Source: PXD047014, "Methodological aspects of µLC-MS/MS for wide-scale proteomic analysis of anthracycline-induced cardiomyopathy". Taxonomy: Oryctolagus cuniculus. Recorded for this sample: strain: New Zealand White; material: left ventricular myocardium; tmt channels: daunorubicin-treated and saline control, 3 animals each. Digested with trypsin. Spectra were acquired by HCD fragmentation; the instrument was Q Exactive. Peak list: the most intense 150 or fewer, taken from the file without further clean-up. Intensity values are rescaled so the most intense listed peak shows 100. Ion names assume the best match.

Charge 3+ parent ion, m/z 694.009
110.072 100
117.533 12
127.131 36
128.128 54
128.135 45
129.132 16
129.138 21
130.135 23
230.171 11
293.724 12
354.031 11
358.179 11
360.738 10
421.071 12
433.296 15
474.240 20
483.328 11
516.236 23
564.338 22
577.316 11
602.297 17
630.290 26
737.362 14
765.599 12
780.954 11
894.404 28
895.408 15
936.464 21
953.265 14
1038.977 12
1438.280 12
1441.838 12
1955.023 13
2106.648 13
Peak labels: 110.072 = imm H; 128.128 = tag reporter; 128.135 = tag reporter; 127.131 = tag reporter; 894.404 = b5; 630.290 = b8++; 516.236 = b6++; 130.135 = tag reporter; 564.338 = y3; 129.138 = tag reporter; 936.464 = y7; 474.240 = b2; 602.297 = b3; 129.132 = tag reporter; 433.296 = y2; 895.408 = b5 iso1; 230.171 = whole tag
Leading candidate: [+229.1629]-EDQYEHLDAADMGK[+229.1629]
Confidence in the match: high
Monoisotopic mass: 2078.9985 Da | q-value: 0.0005 | Protein match: Heat shock 70 kDa protein 4 (HSPA4, G1SV05) | Residues: 717-730 | Taxon: Oryctolagus cuniculus | Observed mass: 2079.005 Da